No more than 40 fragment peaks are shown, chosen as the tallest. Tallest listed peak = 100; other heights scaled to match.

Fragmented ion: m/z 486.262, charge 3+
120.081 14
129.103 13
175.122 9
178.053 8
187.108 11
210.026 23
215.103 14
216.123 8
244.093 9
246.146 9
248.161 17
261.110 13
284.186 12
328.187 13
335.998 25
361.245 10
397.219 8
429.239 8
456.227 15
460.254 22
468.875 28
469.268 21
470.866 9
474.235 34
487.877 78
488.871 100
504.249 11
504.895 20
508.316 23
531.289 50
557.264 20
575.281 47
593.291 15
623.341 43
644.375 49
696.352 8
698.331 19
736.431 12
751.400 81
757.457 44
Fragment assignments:
248.161	y2
361.245	y3
508.316	y4
623.341	y5
751.400	y7
593.291	b5
129.103	y1-H2O
246.146	y4-NH3^2
474.235	b4-H2O
575.281	b5-H2O
244.093	int(GAD)
120.081	imm F
Suggested sequence: EYKATIGADFLTK, 0.99
PTMs: none | Elemental formula: C67H105N15O21 | Explained intensity: 32% | Bonds covered: 6 of 12 | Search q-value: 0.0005 | Protein match: GTP-binding protein YPTC5 (YPTC5, Q39573) | Protein's organism: Chlamydomonas reinhardtii | Precursor neutral mass: 1455.764 Da

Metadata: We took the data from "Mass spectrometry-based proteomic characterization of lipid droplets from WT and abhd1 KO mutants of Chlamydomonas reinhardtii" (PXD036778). Source organism: Chlamydomonas reinhardtii. Conditions of this sample: material: isolated lipid droplets; treatment: nitrogen starvation; genotype: abhd1-1 knockout. Proteolysis was carried out with trypsin. Spectra from Q Exactive HF.